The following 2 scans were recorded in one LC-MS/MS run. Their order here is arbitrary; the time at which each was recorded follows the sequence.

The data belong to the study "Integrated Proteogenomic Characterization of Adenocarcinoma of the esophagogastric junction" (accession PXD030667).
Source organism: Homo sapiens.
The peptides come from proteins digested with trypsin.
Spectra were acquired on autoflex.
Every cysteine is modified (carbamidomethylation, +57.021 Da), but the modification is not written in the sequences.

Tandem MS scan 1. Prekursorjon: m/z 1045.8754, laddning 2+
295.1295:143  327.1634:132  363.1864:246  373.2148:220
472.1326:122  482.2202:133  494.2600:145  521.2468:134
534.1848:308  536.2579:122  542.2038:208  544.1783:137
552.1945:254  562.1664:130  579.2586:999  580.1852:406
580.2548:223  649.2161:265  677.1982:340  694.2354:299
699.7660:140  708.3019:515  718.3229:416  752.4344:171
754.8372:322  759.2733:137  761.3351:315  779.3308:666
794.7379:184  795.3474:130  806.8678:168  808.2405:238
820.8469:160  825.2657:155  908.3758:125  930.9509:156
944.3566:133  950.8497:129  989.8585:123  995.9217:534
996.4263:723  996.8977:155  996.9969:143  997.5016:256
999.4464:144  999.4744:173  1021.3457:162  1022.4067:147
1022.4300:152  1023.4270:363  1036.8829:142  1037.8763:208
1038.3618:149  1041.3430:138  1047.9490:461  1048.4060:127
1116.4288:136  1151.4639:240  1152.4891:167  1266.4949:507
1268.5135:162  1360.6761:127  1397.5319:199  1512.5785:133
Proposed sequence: GEDDYNMDENEAESETDK
Reliability: 99%
Interpreted peaks:
- 363.1864: y3
- 552.1945: a5
- 579.2586: y5
- 580.1852: b5
- 677.1982: b6-NH3
- 694.2354: b6
- 708.3019: y6
- 761.3351: y7-H2O
- 779.3308: y7
- 808.2405: b7-NH3
- 825.2657: b7
- 908.3758: y8
- 1022.4300: y9
- 1036.8829: precursor-H2O^2+
- 1151.4639: y10
- 1266.4949: y11
- 1397.5319: y12
Eluted at 26.1 min

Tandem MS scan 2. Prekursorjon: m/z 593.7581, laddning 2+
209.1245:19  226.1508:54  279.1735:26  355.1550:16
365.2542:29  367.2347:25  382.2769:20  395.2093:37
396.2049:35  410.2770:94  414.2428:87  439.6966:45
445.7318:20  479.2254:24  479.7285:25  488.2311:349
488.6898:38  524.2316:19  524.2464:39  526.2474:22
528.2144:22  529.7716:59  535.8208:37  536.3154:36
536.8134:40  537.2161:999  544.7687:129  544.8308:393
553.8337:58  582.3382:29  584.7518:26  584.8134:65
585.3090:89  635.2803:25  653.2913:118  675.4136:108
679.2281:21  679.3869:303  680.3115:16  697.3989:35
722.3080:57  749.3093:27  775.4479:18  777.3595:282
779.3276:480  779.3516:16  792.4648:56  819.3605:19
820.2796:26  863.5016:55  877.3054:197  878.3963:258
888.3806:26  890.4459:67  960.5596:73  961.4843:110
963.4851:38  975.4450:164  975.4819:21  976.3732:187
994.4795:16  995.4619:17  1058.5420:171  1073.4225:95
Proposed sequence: IPVGS[+79.9663]EEGYR
Reliability: 99%
Interpreted peaks:
- 367.2347: b4
- 395.2093: y3
- 439.6966: y8-H3PO4^2+
- 488.2311: y9-H3PO4^2+
- 488.6898: y8^2+
- 524.2464: y4
- 528.2144: y9-H2O^2+
- 537.2161: y9^2+
- 544.7687: precursor-H3PO4^2+
- 584.7518: precursor-H2O^2+
- 635.2803: y5-H2O
- 653.2913: y5
- 679.2281: int PVGS[+79.9663]EE
- 722.3080: y6-H3PO4
- 779.3276: y7-H3PO4
- 820.2796: y6
- 877.3054: y7
- 878.3963: y8-H3PO4
- 975.4450: y9-H3PO4
- 976.3732: y8
- 1073.4225: y9
Eluted at 28.1 min